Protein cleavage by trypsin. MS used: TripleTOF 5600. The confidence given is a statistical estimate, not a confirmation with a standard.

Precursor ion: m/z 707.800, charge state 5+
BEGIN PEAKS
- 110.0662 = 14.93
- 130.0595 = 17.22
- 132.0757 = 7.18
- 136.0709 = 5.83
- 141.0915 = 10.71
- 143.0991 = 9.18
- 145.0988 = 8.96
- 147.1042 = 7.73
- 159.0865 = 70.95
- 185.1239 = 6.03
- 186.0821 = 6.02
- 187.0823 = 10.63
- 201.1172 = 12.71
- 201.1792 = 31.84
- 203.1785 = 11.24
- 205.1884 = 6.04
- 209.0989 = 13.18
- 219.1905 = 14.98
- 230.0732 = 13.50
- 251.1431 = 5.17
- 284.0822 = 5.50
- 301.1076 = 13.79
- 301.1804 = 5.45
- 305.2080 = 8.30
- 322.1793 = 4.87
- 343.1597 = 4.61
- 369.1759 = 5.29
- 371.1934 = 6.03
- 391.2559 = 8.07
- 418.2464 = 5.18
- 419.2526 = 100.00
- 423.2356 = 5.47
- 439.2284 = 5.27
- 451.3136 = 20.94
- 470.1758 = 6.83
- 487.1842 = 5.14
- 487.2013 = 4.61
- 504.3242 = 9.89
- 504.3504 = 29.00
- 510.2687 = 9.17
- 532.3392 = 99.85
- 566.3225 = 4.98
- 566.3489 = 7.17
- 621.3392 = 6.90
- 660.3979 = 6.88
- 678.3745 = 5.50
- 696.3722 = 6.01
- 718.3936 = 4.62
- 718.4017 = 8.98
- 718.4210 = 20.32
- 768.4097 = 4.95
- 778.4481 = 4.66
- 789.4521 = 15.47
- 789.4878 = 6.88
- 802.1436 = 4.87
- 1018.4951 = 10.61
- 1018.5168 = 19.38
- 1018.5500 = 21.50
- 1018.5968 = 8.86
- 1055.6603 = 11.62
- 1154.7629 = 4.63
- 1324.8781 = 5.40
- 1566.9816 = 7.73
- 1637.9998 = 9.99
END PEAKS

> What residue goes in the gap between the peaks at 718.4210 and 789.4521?
The gap amounts to 71.0311; the matching residue is alanine (A) at residue mass 71.0371.

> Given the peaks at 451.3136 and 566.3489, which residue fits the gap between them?
The distance between the peaks is 115.0353, which fits the residue mass of aspartate (D), 115.0269.

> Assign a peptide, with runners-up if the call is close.
[iTRAQ8plex]-NIWANDLAGSLSTLHALEGIVGK[iTRAQ8plex]DK[iTRAQ8plex] (99%)

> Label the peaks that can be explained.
{"343.1597": "int(NDL)", "371.1934": "int(ALEG)", "391.2559": "a1", "419.2526": "b1", "423.2356": "int(TLHA)", "439.2284": "int(STLH)", "451.3136": "y1", "504.3504": "a2", "532.3392": "b2", "566.3489": "y2", "718.4210": "b3", "778.4481": "y17+++", "789.4521": "b4", "802.1436": "y18+++", "1018.5168": "b6", "1055.6603": "y4", "1566.9816": "y9", "1637.9998": "y10"}

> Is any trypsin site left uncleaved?
The missed-cleavage count is 1, with no cut after K23.

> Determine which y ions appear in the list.
y1, y2, y4, y9, y10, y17 and y18.

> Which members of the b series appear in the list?
b1, b2, b3, b4 and b6.